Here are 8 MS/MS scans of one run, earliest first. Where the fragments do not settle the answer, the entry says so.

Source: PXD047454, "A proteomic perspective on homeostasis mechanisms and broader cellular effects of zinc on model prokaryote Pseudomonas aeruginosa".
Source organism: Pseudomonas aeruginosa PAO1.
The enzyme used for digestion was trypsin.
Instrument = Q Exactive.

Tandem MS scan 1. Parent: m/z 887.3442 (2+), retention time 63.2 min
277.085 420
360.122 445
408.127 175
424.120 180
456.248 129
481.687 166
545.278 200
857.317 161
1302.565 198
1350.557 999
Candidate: M[+15.9949]EM[+15.9949]PGC[+57.0215]SLC[+57.0215]MGNQAR
Conf.: weak, 60%
Other contenders: anything else [weak, 40%]
Observed mass: 1772.674 Da
Ion assignments:
277.085: b2
360.122: b3-CH4SO
424.120: b3
545.278: y5
1350.557: y12

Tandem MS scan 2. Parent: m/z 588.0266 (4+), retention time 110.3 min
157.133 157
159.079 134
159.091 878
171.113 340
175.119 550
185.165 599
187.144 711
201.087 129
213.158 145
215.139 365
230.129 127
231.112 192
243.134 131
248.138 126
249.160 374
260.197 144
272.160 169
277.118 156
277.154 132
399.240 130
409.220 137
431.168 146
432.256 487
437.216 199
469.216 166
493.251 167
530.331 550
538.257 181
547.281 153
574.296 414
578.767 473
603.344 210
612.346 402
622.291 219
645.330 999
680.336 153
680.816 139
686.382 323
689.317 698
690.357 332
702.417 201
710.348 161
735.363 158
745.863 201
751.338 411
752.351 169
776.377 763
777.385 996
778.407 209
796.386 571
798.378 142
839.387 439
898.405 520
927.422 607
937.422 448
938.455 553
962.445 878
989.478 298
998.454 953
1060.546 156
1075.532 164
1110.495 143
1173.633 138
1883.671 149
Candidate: ADIHPTYEAIEATC[+57.0215]SC[+57.0215]GNVIK
Conf.: strong, 90%
Monoisotopic mass: 2348.0777 Da
Precursor error: -0.2 ppm
Intensity explained: 24%
Observed mass: 2348.077 Da
Ion assignments:
159.079: a2
260.197: y2
272.160: a3
409.220: a4
431.168: int C[+57.0215]GNV
437.216: b4
469.216: y8(2+)
530.331: y5
690.357: y6
777.385: y7
798.378: b7
927.422: b8
937.422: y8
998.454: b9
Probably co-isolated: QFFEENGFR [z=2] - y1 175.119, y4 493.251, y5 622.291, y6 751.338, y7 898.405

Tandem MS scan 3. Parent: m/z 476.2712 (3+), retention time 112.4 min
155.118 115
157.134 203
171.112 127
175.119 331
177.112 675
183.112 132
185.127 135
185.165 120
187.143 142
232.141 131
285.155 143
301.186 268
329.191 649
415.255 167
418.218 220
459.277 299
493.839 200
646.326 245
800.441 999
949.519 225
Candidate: none found
Observed mass: 1425.792 Da

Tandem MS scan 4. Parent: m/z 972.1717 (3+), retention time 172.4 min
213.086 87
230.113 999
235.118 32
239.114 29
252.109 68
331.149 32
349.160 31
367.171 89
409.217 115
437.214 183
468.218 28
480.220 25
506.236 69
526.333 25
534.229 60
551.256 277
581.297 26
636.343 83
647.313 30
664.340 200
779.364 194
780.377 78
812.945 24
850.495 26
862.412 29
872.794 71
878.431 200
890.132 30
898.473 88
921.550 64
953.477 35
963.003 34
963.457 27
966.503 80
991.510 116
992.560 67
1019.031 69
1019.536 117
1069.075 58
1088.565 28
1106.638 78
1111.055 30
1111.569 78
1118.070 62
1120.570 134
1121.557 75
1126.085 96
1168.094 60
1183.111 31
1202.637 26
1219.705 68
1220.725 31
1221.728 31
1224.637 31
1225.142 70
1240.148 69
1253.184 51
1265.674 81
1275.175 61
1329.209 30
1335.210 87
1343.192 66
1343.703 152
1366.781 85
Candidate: no peptide assigned
Observed mass: 2913.493 Da

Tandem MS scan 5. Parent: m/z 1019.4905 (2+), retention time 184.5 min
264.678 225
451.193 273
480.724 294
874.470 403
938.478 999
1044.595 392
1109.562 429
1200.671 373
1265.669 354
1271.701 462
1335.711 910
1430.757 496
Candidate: YDYNFAGVGIPGLTFM[+15.9949]TR
Conf.: weak, 60%
Other contenders: anything else [weak, 40%]
Observed mass: 2036.966 Da
Ion assignments:
938.478: y8
1200.671: y12-CH4SO
1335.711: y13

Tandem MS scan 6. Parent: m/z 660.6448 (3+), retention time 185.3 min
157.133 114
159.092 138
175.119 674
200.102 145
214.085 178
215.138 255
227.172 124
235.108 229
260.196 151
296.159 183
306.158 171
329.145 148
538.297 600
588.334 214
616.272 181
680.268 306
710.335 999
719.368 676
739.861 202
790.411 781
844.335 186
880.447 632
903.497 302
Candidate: FM[+15.9949]GDAAAYAYLAMEQAIK
Conf.: strong, 90%
Monoisotopic mass: 1978.9169 Da
Precursor error: -2.2 ppm
Intensity explained: 36%
Observed mass: 1978.913 Da
Ion assignments:
260.196: y2
329.145: int EQA
588.334: y5
616.272: b7-CH4SO
680.268: b7
719.368: y6
790.411: y7
903.497: y8

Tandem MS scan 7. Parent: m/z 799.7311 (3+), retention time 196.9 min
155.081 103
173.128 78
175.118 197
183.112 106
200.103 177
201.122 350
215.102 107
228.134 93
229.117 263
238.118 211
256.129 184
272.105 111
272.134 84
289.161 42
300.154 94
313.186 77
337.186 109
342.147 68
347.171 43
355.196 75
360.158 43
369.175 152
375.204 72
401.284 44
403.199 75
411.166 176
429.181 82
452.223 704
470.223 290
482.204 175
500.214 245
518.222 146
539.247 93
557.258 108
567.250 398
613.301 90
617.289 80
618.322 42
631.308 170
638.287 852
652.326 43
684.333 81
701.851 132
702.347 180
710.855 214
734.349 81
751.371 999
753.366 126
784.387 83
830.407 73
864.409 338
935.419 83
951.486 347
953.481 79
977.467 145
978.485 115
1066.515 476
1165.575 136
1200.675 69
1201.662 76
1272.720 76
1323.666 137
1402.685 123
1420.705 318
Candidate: EVMSAIAQFPGTVDSILADYNR
Conf.: very strong, 99%
Monoisotopic mass: 2396.1682 Da
Precursor error: +1.4 ppm
Intensity explained: 78%
Observed mass: 2396.171 Da
Ion assignments:
155.081: int PG
175.118: y1
200.103: int AQ
201.122: a2
215.102: int VD
229.117: b2
238.118: int PGT-H2O
256.129: int PGT
272.134: y2-NH3
289.161: y2
300.154: int LAD
313.186: int IAQ
342.147: b3-H2O
347.171: int AQF
355.196: int PGTV
360.158: b3
403.199: int MSAI
429.181: b4-H2O
452.223: y3
470.223: int PGTVD
500.214: b5-H2O
518.222: b5
557.258: int PGTVDS
567.250: y4
613.301: b6-H2O
631.308: b6
638.287: y5
684.333: b7-H2O
701.851: y13-H2O(2+)
702.347: b7
710.855: y13(2+)
734.349: y6-NH3
751.371: y6
784.387: y14(2+)
830.407: b8
951.486: y8
977.467: b9
1066.515: y9
1165.575: y10
1402.685: y13-H2O
1420.705: y13

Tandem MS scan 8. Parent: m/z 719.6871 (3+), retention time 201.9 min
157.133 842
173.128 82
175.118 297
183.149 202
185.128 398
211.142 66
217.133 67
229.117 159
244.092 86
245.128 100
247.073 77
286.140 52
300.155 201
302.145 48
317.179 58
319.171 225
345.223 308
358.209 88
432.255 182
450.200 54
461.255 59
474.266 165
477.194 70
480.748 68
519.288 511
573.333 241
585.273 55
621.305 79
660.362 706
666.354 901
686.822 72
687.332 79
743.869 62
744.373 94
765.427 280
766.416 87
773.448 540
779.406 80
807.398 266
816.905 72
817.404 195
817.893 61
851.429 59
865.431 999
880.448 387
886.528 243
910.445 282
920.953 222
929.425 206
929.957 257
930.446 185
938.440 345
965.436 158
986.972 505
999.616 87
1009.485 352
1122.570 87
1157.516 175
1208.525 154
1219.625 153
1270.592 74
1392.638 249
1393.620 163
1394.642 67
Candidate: unassigned
Observed mass: 2156.039 Da
Several fragments fit a peptide of similar m/z: MDLGPASQEVELLLSVEGIR [z=3] - y1 175.118, b2 247.073, y3 345.223, y4 474.266, y5 573.333, b6 585.273, y7 773.448, y9 999.616, b11 1157.516, b12 1270.592